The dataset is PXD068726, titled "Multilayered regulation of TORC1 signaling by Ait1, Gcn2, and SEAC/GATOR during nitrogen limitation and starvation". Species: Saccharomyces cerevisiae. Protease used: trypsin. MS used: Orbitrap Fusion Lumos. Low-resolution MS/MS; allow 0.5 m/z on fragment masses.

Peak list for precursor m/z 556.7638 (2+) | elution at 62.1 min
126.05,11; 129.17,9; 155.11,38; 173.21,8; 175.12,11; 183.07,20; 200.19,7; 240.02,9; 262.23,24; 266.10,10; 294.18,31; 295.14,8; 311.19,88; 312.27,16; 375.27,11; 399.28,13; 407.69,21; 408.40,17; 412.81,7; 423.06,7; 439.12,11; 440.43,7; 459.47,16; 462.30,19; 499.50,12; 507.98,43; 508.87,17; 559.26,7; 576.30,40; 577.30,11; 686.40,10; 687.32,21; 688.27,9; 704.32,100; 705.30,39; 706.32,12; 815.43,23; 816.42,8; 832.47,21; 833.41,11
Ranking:
1) S(ph)LQQNSLSR [99%]
Mods: phosphorylation on S1 | Theoretical neutral mass: 1111.5023 Da | Error: +9.6 ppm | Matched intensity: 63% | Bonds covered: 7 of 8 | Precursor neutral mass: 1111.513 Da | Order taken from the database: S1-L2
Peak identities: {"175.12": "y1", "183.07": "b2-H3PO4", "262.23": "y2", "311.19": "b3-H3PO4", "375.27": "y3", "462.30": "y4", "507.98": "prec-H3PO4++", "559.26": "y5-NH3", "576.30": "y5", "577.30": "y5 isotope", "686.40": "y6-H2O", "687.32": "y6-NH3", "688.27": "y6-NH3 isotope", "704.32": "y6", "705.30": "y6 isotope", "815.43": "y7-NH3", "816.42": "y7-NH3 isotope", "832.47": "y7"}